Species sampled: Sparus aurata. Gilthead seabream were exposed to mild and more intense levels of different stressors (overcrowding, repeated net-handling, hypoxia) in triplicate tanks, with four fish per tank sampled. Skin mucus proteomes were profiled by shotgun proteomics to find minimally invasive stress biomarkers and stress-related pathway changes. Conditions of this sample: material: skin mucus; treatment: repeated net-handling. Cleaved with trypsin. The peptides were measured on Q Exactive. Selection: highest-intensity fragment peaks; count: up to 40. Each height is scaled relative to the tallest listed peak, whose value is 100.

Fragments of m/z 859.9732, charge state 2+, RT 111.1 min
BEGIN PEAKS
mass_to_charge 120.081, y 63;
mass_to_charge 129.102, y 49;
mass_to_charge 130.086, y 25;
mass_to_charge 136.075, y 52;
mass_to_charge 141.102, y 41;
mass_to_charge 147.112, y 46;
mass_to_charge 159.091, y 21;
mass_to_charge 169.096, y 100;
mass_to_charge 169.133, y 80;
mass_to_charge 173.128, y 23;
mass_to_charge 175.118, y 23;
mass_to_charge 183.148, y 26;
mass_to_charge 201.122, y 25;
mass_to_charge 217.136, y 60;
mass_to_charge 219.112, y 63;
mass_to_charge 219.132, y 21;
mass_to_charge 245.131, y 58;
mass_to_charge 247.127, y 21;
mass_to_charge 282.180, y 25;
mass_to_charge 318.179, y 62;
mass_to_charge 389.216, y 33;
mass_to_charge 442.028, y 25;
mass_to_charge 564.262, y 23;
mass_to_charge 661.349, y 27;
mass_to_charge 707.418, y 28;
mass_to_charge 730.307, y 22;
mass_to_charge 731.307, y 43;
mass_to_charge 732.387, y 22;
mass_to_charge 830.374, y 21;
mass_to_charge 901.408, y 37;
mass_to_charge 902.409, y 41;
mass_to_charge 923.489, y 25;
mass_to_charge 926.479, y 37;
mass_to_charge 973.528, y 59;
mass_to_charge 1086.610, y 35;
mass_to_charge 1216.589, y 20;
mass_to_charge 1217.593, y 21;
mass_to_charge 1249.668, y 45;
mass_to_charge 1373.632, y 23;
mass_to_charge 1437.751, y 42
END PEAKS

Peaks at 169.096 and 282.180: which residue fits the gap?
The separation is 113.084, consistent with leucine or isoleucine (L/I) at residue mass 113.084.

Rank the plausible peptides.
APISTYILGAAGQETVK
Certainty: 0.99

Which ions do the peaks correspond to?
m/z 147.112: y1+
m/z 661.349: y6+
m/z 732.387: y7+
m/z 973.528: y10+
m/z 1086.610: y11+
m/z 1249.668: y12+
m/z 1437.751: y14+
m/z 169.096: b2+
m/z 282.180: b3+
m/z 129.102: y1-H2O+
m/z 130.086: y1-NH3+
m/z 141.102: a2+
m/z 136.075: imm Y

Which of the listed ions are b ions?
b2 and b3.

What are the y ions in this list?
y1, y6, y7, y10, y11, y12 and y14.